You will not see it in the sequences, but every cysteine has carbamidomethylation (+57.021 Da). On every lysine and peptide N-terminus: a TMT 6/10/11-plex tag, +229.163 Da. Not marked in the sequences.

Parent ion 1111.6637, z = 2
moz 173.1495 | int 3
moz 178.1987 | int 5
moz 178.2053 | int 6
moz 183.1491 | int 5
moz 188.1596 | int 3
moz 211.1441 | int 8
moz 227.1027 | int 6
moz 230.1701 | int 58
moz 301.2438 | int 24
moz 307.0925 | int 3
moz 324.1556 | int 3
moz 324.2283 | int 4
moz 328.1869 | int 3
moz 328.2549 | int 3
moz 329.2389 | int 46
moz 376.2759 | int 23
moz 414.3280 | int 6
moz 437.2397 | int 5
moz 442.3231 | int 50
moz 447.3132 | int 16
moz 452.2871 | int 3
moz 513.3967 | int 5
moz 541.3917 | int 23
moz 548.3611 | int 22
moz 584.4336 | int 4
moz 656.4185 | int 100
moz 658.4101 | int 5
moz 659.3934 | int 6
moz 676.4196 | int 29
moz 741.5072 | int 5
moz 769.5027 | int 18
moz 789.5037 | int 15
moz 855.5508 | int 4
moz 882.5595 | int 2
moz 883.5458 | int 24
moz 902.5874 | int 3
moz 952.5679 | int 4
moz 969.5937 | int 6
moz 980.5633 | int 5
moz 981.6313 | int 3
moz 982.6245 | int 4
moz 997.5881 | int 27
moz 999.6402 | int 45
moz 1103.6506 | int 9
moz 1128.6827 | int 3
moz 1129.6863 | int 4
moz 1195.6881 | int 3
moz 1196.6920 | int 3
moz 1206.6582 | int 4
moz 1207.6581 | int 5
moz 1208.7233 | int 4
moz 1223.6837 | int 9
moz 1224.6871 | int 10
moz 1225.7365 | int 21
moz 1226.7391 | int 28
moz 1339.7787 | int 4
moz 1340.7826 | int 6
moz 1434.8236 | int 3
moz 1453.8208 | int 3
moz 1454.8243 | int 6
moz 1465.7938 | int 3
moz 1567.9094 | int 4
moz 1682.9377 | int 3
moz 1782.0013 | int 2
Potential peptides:
1. VLVDINNPEPLIQTAK (99%)
Modifications: only the fixed ones | Theoretical neutral mass: 2221.3088 Da | Error: +1.8 ppm | Intensity explained: 91% | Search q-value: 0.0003 | From protein: T-complex protein 1 subunit epsilon (Cct5, P80316) | Species: Mus musculus | Neutral mass: 2221.313 Da | Order not shown by the fragments: none
Interpreted peaks: int. PL-CO at 183.1491; int. PL at 211.1441; int. PE at 227.1027; intact tag at 230.1701; a1 at 301.2438; int. PEP at 324.1556; int. PLI at 324.2283; int. LVD at 328.1869; b1 at 329.2389; y1 at 376.2759; a2 at 414.3280; int. PEPL at 437.2397; b2 at 442.3231; y2 at 447.3132; int. PLIQ at 452.2871; a3 at 513.3967; b3 at 541.3917; y3 at 548.3611; b4 at 656.4185; y4-H2O at 658.4101; y4-NH3 at 659.3934; y4 at 676.4196; a5 at 741.5072; b5 at 769.5027; y5 at 789.5037; a6 at 855.5508; b6 at 883.5458; y6 at 902.5874; a7 at 969.5937; b7-NH3 at 980.5633; y7-H2O at 981.6313; b7 at 997.5881; y7 at 999.6402; y8 at 1128.6827; y8 iso1 at 1129.6863; a9 at 1195.6881; a9 iso1 at 1196.6920; b9-NH3 at 1206.6582; b9-NH3 iso1 at 1207.6581; b9 at 1223.6837; b9 iso1 at 1224.6871; y9 at 1225.7365; y9 iso1 at 1226.7391; y10 at 1339.7787; y10 iso1 at 1340.7826; y11 at 1453.8208

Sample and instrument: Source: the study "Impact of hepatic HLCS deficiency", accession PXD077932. The sample material stems from Mus musculus. Digestion: trypsin. Instrument: Orbitrap Fusion Lumos; fragmentation: HCD.